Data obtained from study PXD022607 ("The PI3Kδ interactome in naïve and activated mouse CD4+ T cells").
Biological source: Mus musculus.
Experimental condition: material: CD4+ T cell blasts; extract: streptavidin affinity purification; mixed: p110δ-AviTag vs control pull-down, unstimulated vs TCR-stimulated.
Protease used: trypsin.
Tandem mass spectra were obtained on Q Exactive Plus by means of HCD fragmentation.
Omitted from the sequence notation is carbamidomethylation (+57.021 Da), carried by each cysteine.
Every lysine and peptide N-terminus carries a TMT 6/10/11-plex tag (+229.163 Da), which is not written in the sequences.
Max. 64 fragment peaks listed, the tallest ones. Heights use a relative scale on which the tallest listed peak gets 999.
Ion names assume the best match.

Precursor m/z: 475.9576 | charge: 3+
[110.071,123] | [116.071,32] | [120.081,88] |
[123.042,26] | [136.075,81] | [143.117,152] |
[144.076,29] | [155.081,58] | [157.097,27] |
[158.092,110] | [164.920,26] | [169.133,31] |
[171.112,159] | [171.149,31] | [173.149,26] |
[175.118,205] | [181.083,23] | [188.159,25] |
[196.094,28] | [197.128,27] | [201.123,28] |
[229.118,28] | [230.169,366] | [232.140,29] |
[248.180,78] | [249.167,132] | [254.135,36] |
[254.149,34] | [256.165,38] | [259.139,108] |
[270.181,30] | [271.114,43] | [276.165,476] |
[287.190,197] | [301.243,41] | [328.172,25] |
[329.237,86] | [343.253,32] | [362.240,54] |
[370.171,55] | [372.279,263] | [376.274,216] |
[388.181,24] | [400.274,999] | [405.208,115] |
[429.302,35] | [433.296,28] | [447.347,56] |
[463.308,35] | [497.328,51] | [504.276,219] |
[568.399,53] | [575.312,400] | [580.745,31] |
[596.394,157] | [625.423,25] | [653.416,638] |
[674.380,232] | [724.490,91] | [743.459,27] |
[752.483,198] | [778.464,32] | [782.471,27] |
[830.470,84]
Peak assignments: y1 at 175.118 | y2 at 276.165 | y3 at 405.208 | y4 at 504.276 | y5 at 575.312 | y6 at 674.380 | y8 at 830.470 | b1 at 287.190 | b2 at 400.274 | b3 at 497.328 | b4 at 596.394 | b5 at 653.416 | b6 at 752.483 | y1-NH3 at 158.092 | y2-NH3 at 259.139 | y3-NH3 at 388.181 | a2 at 372.279 | a4 at 568.399 | a5 at 625.423 | a6 at 724.490 | internal VA-CO at 143.117 | internal VG at 157.097 | internal PV-CO at 169.133 | internal VA at 171.112 | internal PV at 197.128 | internal VE-CO at 201.123 | internal VE at 229.118 | internal PVG at 254.149 | internal VGV at 256.165 | internal VVA at 270.181 | tag ion at 230.169
What it could be:
* GIPVGVVAVETR (99%)
Molecular formula: C61[13C]4H113N16[15N]O18
Theoretical neutral mass: 1424.8554 Da
Cleavages seen: 11 of 11
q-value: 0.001
Protein: Acetyl-CoA carboxylase 1 (Acaca, Q5SWU9)
Protein positions: 1979-1990
Observed mass: 1424.851 Da